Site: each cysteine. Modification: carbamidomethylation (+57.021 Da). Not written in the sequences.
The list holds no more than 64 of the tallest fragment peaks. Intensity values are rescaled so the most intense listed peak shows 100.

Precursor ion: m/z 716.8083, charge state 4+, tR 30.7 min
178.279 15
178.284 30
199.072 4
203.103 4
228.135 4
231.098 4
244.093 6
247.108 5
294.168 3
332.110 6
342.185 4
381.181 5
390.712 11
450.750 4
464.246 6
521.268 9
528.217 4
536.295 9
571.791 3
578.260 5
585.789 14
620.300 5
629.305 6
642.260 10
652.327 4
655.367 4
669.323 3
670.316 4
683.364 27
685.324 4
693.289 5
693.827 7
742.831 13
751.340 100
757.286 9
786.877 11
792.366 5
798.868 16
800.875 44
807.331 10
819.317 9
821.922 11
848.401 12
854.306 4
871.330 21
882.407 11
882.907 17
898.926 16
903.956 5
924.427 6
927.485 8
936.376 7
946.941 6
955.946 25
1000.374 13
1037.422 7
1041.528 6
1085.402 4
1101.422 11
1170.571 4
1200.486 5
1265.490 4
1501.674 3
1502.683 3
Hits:
1. HRLEFPFNESEDVYTENDNM[Oxidation]M[Oxidation]SK, probability 0.99
Chemical formula: C121H178N32O45S2
Explained intensity: 69%
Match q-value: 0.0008
Stretches of unproven order: H1-R2, L3-E4, M21-K23
Fragment matches: 203.10 -> int TE-28, 231.10 -> int TE, 244.09 -> int NE, 294.17 -> b(2), 332.11 -> int SED, 342.19 -> b(5)^2, 381.18 -> y(3), 390.71 -> b(6)^2, 464.25 -> b(7)^2, 521.27 -> b(8)^2, 528.22 -> y(4), 536.30 -> b(4), 578.26 -> y(5)-64, 585.79 -> b(9)^2, 620.30 -> b(10)-18^2, 629.31 -> b(10)^2, 642.26 -> y(5), 655.37 -> a(5), 683.36 -> b(5), 693.29 -> y(6)-64, 693.83 -> b(11)^2, 742.83 -> b(12)-17^2, 751.34 -> b(12)^2, 757.29 -> y(6), 792.37 -> b(13)-17^2, 800.88 -> b(13)^2, 807.33 -> y(7)-64, 854.31 -> y(7)-17, 871.33 -> y(7), 882.41 -> b(14)^2, 882.91 -> b(14)^2 M+1, 927.49 -> b(7), 936.38 -> y(8)-64, 1000.37 -> y(8), 1037.42 -> y(9)-64, 1041.53 -> b(8), 1101.42 -> y(9), 1170.57 -> b(9), 1200.49 -> y(10)-64, 1501.67 -> b(12), 1502.68 -> b(12) M+1

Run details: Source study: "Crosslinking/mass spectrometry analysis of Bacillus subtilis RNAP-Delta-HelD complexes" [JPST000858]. Crosslinking mass spectrometry was used to probe how binding of the delta subunit and HelD reshapes Bacillus subtilis RNA polymerase. RNAP purified from a helD/rpoE deletion strain was assembled alone, with delta, with HelD, or with both. Each complex was crosslinked with sulfo-SDA and analysed unfractionated and as size-exclusion fractions enriched for crosslinked peptides. The sample: organism: Bacillus subtilis; material: purified RNA polymerase complex; genotype: RNAP from helD and rpoE (delta) deletion strain; treatment: HelD added; extract: SEC-enriched crosslinked peptides; fraction: SEC fraction 7. The sample was digested using trypsin. These spectra were measured on Orbitrap Fusion Lumos.